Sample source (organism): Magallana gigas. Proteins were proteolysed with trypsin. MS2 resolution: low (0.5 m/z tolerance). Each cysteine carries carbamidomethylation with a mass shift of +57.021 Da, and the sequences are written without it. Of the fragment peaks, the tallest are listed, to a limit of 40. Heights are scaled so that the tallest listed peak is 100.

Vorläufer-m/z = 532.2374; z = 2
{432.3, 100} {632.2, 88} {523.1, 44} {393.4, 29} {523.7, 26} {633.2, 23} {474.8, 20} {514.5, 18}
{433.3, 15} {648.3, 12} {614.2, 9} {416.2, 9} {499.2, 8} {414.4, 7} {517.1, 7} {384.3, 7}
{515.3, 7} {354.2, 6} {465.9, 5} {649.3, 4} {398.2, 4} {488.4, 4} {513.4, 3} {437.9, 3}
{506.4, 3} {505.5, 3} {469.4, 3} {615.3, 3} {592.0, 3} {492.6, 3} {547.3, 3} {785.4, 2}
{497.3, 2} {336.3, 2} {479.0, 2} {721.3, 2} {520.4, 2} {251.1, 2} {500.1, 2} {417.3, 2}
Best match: DYHTDPSTK (near certain, 99%)
PTMs: none
Theoretical neutral mass: 1062.4618 Da
Error: -1.5 ppm
Bond coverage: 5 of 8
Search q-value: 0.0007
Neutral mass: 1062.460 Da
Annotated peaks: 251.1 = a2 | 393.4 = y7^2+ | 398.2 = b3-18 | 416.2 = b3 | 417.3 = b3 isotope | 432.3 = y4 | 433.3 = y4 isotope | 474.8 = y8^2+ | 499.2 = b4-18 | 517.1 = b4 | 523.1 = precursor-18^2+ | 547.3 = y5 | 614.2 = b5-18 | 615.3 = b5-18 isotope | 632.2 = b5 | 633.2 = b5 isotope | 648.3 = y6 | 649.3 = y6 isotope | 785.4 = y7